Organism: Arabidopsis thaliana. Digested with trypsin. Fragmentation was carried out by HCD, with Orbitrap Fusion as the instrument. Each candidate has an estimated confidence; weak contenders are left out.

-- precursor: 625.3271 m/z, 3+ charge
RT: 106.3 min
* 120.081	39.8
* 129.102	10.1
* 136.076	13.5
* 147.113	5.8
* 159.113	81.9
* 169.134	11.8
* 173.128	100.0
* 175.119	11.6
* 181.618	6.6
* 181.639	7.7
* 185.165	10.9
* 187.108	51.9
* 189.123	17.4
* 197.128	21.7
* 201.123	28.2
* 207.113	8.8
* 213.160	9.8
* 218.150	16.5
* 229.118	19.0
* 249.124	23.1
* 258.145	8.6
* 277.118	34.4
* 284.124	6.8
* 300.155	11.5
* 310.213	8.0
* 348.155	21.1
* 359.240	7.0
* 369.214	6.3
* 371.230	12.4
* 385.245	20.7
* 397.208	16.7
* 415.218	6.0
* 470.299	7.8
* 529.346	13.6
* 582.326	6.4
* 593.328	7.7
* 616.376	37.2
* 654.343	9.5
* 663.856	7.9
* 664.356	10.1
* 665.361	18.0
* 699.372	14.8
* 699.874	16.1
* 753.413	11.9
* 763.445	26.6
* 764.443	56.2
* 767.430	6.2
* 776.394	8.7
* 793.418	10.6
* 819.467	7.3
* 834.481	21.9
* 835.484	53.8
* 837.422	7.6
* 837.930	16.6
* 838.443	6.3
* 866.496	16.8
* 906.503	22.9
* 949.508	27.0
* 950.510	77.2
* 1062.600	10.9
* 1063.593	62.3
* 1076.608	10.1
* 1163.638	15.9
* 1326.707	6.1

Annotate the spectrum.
{"120.081": "immonium F", "129.102": "y1-18", "136.076": "immonium Y", "147.113": "y1", "173.128": "a2", "201.123": "b2", "218.150": "y2", "258.145": "internal SGI", "348.155": "internal FEA", "371.230": "internal SGIL", "397.208": "y7^2", "582.326": "y11^2", "663.856": "y12^2", "664.356": "y12^2 13C", "665.361": "y6", "699.372": "y13^2", "699.874": "y13^2 13C", "776.394": "y7-17", "793.418": "y7", "837.422": "y15^2", "906.503": "y8", "1076.608": "y10", "1163.638": "y11", "1326.707": "y12"}

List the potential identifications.
- SIFEAYSGILQGFKDAK [99%]